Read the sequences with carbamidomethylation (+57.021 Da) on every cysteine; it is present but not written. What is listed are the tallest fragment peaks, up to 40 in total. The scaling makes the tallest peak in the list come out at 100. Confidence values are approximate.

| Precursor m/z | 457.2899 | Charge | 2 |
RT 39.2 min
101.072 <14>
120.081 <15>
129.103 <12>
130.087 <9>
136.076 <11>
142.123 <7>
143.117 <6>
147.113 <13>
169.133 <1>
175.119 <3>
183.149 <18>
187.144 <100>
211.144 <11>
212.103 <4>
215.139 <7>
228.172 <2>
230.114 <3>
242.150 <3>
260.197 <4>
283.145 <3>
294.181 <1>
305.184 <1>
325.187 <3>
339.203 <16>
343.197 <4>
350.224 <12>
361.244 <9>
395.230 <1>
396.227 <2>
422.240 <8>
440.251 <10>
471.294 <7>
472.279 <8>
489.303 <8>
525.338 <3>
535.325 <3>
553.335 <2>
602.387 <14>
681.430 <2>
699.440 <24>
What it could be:
  TIPLQTLK (confidence 99%)
Theoretical neutral mass: 912.5644 Da | Precursor error: +0.9 ppm | Intensity explained: 84% | Bonds covered: 6 of 7 | Organism: Phaeodactylum tricornutum
Marked peaks: [(101.072, "Imm-Q"), (129.103, "y1-H2O"), (130.087, "y1-NH3"), (147.113, "y1"), (183.149, "IP-CO internal"), (187.144, "a2"), (211.144, "IP internal"), (212.103, "QT-H2O internal"), (215.139, "b2"), (230.114, "QT internal"), (242.150, "LQ internal"), (260.197, "y2"), (294.181, "b3-H2O"), (325.187, "LQT-H2O internal"), (339.203, "PLQ internal"), (343.197, "LQT internal"), (350.224, "y6^2+"), (361.244, "y3"), (440.251, "PLQT internal"), (471.294, "y4-H2O"), (472.279, "y4-NH3"), (489.303, "y4"), (525.338, "a5"), (535.325, "b5-H2O"), (553.335, "b5"), (602.387, "y5"), (681.430, "y6-H2O"), (699.440, "y6")]

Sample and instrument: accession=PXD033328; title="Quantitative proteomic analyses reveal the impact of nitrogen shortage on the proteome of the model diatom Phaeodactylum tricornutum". Origin (species): Phaeodactylum tricornutum. Enzyme: trypsin. Acquisition: HCD on Q Exactive HF.